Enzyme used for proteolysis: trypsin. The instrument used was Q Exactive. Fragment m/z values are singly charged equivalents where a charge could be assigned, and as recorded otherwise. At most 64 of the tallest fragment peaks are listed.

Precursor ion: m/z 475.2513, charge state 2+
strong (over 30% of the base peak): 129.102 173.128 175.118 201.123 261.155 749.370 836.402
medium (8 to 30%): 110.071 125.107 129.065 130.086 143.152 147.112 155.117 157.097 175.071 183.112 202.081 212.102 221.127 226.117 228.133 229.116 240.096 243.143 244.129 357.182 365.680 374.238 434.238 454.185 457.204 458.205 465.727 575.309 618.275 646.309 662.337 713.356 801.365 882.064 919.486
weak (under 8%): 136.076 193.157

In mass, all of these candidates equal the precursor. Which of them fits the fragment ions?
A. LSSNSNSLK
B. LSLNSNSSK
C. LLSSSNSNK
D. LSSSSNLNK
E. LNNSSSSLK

D; LSSSSNLNK. A count of matched b and y ions gives 5 for A, 4 for B, 3 for C, 8 for D and 4 for E.

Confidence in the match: 99%
Explained peaks:
m/z 129.102: y1-18
m/z 130.086: y1-17
m/z 147.112: y1
m/z 173.128: a2
m/z 175.071: internal SS
m/z 183.112: b2-18
m/z 201.123: b2
m/z 202.081: internal SN
m/z 228.133: internal NL
m/z 243.143: y2-18
m/z 244.129: y2-17
m/z 261.155: y2
m/z 357.182: b4-18
m/z 374.238: y3
m/z 575.309: y5
m/z 662.337: y6
m/z 749.370: y7
m/z 836.402: y8